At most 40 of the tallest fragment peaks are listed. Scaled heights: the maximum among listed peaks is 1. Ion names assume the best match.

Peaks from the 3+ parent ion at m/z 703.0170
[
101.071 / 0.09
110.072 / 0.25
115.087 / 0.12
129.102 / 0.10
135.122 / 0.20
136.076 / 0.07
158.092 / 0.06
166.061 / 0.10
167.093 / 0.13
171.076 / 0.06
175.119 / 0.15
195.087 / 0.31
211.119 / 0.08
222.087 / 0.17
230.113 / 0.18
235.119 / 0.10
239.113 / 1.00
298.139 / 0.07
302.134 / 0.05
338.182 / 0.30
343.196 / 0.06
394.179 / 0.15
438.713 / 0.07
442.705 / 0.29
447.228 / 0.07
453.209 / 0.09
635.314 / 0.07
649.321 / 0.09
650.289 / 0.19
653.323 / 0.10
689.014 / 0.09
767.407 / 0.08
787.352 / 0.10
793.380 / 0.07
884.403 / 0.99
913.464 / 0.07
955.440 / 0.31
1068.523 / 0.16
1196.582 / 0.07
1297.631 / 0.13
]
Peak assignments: 175.12 = y1, 650.29 = y5, 787.35 = y6, 394.18 = y6²⁺, 884.40 = y7, 442.71 = y7²⁺, 955.44 = y8, 1068.52 = y9, 1196.58 = y10, 1297.63 = y11, 649.32 = y11²⁺, 239.11 = b2, 338.18 = b3, 453.21 = b4, 653.32 = b6, 158.09 = y1-NH3, 635.31 = b6-H2O, 793.38 = b7-NH3, 447.23 = b8-H2O²⁺, 211.12 = a2, 230.11 = internal-TQ, 235.12 = internal-PH, 302.13 = internal-VDS, 343.20 = internal-TQL, 101.07 = immonium Q, 110.07 = immonium H
Call: THVDSLR[+0.9840]TQLAPHSEQMR
How sure: fairly confident
PTMs: citrullination on R7; Calculated mass: 2106.0276 Da; Error: +0.7 ppm; Explained intensity: 76%; Bond coverage: 12 of 17; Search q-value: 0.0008; Organism: Mus musculus; Observed mass: 2106.029 Da; Residues the ladder does not order: T1-H2, S5-L6, S14-M17

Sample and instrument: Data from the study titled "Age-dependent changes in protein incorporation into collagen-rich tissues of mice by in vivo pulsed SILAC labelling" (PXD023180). Source species: Mus musculus. Sample conditions: treatment: pulsed SILAC heavy lysine diet. The digesting enzyme was trypsin. Fragmentation was done with HCD.